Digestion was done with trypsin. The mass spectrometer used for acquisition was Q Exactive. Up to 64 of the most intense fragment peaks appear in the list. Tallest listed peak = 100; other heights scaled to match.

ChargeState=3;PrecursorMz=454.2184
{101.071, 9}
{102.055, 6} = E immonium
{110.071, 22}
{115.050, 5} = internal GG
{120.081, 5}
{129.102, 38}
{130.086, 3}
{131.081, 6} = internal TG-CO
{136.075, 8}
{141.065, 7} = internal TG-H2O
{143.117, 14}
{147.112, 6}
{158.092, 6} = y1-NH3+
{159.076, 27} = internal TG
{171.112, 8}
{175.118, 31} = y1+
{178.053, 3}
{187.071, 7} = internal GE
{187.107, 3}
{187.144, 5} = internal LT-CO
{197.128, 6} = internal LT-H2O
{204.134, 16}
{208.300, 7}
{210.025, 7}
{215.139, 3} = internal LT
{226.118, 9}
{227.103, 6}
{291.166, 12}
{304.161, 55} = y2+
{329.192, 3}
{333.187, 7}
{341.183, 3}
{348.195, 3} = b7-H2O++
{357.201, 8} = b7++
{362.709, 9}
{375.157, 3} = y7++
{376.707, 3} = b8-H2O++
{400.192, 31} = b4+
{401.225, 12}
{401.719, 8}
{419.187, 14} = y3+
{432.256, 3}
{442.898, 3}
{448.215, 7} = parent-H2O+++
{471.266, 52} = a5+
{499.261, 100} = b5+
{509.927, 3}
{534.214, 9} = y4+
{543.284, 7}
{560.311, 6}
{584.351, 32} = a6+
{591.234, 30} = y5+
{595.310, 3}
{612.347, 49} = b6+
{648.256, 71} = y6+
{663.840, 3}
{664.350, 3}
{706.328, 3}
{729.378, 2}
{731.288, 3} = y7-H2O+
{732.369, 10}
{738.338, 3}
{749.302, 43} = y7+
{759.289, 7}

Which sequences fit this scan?
RGEGVLTGGDDER (confidence 99%)

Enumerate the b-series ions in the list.
b4, b5, b6 and b7.